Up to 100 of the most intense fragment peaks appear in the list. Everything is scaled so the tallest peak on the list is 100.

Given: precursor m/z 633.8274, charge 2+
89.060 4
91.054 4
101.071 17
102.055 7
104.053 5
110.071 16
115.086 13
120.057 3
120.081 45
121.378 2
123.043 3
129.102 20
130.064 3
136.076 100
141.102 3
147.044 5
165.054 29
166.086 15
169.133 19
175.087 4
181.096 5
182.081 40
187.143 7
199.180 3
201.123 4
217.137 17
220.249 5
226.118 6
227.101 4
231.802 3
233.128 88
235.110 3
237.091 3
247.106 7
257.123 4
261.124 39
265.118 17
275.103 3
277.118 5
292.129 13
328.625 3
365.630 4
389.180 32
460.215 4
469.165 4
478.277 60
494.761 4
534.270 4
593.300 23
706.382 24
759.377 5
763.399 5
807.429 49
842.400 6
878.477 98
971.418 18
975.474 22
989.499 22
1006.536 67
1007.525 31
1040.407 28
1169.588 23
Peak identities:
y1 +F 166.086
y4 +GVR 478.277
y5 +D 593.300
y6 +I 706.382
y7 +T 807.429
y8 +A 878.477
y9 +Q 1006.536
y10 +Y 1169.588
b2 +PY 261.124
b3 +Q 389.180
b4 +A 460.215
y9-NH3 989.499
y9-H2O^2 494.761
a2 233.128
internal YQ 292.129
imm Q 101.071
imm F 120.081
imm Y 136.076
Candidates, best first: {"PYQATIDGVRF": "99%"}
Elemental formula: C58H87N15O17
Cleavages seen: 8 of 10
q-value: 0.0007
Species: Homo sapiens
Stretches of unproven order: G8-R10

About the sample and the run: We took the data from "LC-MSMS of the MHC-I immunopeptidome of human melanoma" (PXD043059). Species: Homo sapiens. Sample conditions: extract: MHC class I immunoprecipitated peptides. The spectra come from peptides that were not subjected to protease digestion. Instrument = orbitrap.